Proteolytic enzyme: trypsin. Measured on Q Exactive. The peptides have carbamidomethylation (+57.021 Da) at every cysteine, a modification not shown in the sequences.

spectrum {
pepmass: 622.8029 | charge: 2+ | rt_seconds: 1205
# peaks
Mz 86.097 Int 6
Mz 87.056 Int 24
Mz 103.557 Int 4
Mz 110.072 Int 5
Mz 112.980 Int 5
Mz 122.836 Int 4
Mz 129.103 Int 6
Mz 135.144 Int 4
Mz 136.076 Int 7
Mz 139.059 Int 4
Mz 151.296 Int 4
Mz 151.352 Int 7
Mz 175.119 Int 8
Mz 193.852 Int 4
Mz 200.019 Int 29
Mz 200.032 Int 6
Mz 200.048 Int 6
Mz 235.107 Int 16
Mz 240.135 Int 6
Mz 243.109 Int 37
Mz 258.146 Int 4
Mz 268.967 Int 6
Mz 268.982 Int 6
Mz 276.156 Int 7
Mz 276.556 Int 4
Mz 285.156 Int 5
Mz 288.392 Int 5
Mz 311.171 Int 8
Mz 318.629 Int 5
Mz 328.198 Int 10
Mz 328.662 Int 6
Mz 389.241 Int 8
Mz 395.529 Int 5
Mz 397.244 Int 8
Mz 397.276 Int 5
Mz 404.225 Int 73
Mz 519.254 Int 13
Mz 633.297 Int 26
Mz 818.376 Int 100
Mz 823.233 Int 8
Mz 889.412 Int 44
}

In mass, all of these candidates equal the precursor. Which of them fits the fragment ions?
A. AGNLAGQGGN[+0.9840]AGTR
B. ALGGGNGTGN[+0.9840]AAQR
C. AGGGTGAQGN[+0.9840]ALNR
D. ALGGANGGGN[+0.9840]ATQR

A, AGNLAGQGGN[+0.9840]AGTR.

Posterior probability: 99%
Fragment assignments: y9+ = 818.376; y4+ = 404.225; y10+ = 889.412; b3+ = 243.109; y7+ = 633.297; Imm-N = 87.056; y5+ = 519.254; y1+ = 175.119; Imm-L/I = 86.097; internal GNL = 285.156